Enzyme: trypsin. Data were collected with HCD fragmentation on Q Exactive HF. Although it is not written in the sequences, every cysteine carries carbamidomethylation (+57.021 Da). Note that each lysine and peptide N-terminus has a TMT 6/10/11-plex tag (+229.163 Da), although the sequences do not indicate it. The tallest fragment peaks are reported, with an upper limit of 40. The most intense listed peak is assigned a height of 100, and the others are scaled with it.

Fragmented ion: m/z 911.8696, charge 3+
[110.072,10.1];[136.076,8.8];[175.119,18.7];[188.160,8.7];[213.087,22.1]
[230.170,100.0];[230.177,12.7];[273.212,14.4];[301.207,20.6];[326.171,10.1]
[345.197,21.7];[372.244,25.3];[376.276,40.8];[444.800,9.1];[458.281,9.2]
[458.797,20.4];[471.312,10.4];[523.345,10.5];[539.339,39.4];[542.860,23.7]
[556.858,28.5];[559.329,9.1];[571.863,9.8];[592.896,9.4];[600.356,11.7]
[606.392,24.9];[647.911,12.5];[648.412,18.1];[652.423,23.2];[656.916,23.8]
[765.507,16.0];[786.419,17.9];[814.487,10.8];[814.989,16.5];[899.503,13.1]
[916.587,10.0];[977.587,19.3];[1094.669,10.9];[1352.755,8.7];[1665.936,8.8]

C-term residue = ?
K = lysine.

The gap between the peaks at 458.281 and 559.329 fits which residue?
Observed 101.048, residue mass 101.048, matched to threonine (T).

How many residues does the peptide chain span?
It contains 18 residues.

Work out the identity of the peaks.
136.076 immonium Y, 213.087 PD internal, 230.170 cleaved tag, 326.171 PDI internal, 345.197 b1, 376.276 y1, 458.281 b2, 458.797 b4²⁺, 539.339 y2, 556.858 b6²⁺, 559.329 b3, 606.392 b7²⁺, 647.911 b8-H2O²⁺, 648.412 b8-H2O²⁺+i, 652.423 y3, 656.916 b8²⁺, 765.507 y4, 814.487 b11²⁺, 814.989 b11²⁺+i, 916.587 b4, 977.587 y6

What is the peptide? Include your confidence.
DLTKPVVTISDEPDILYK
Conf.: 0.99

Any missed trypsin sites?
Zero missed sites.

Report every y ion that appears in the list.
y1, y2, y3, y4 and y6.

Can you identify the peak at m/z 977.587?
The signal at m/z 977.587 corresponds to y6, namely the last 6 residues (PDILYK), charge 1+.